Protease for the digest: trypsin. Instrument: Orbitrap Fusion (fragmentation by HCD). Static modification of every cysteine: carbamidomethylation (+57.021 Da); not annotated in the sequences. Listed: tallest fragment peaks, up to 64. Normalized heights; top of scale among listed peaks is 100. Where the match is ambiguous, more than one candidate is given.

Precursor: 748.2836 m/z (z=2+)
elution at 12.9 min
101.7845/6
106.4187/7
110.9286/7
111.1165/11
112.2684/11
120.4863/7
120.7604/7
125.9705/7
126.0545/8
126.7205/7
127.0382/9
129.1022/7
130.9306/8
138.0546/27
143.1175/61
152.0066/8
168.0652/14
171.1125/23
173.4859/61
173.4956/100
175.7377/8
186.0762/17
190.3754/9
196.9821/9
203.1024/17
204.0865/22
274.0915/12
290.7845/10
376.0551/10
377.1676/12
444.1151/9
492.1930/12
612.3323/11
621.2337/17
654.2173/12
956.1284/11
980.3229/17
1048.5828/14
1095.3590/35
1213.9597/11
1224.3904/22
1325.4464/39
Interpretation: AVTEDDEDEDDDK
Reliability: confident
PTMs: none
Chemical formula: C57H86N14O33
Monoisotopic mass: 1494.5482 Da
Explained intensity: 35%
Backbone bonds with an ion: 7 of 12
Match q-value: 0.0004
Organism: Homo sapiens
Observed mass: 1494.553 Da
Peaks accounted for:
y3 +DDK 377.1676
y4 +D 492.1930
y5 +E 621.2337
y8 +DED 980.3229
y9 +D 1095.3590
y10 +E 1224.3904
y11 +T 1325.4464
b2 +AV 171.1125
y1-18 129.1022
y11-18^2+ 654.2173
a2 143.1175